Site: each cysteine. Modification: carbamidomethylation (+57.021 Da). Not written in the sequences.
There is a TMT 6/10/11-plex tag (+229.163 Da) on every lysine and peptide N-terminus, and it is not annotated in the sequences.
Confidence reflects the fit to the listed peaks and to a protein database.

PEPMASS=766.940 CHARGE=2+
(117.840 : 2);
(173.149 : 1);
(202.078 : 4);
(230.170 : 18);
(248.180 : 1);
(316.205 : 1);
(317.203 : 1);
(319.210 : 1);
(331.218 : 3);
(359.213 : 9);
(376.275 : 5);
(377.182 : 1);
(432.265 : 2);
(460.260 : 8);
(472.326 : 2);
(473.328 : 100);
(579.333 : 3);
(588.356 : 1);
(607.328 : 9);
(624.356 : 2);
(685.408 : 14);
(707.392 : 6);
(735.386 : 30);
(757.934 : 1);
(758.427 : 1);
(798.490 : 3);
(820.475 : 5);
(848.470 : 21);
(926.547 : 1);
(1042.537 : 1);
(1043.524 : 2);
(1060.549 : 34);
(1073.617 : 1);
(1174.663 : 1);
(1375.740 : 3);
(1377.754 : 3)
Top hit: ETFQLPDPK
Probability correct: 99%
Formula: C65[13C]8H115N13[15N]2O20 | Monoisotopic mass: 1531.8652 Da | Intensity explained: 93% | Bonds covered: 8 of 8 | From protein: Alpha-2-macroglobulin domain-containing protein (EU348_02905, A0A411DIF3) | Protein positions: 390-398 | Order not shown by the fragments: none
Interpreted peaks:
230.170	whole tag
331.218	a1
359.213	b1
376.275	y1
377.182	internal-TFQ
432.265	a2
460.260	b2
473.328	y2
579.333	a3
588.356	y3
607.328	b3
685.408	y4
707.392	a4
735.386	b4
757.934	prec-H2O++
758.427	prec-NH3++
798.490	y5
820.475	a5
848.470	b5
926.547	y6
1042.537	b7-H2O
1043.524	b7-NH3
1060.549	b7
1073.617	y7
1174.663	y8

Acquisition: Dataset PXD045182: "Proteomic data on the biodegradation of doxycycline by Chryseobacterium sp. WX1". The sample was prepared from Chryseobacterium sp. P567. Sample conditions: strain: WX1; material: cells; time: 24 h; medium: doxycycline degradation medium. The protein sample was treated with trypsin for digestion. Spectra from Orbitrap Exploris 480, fragmentation method HCD.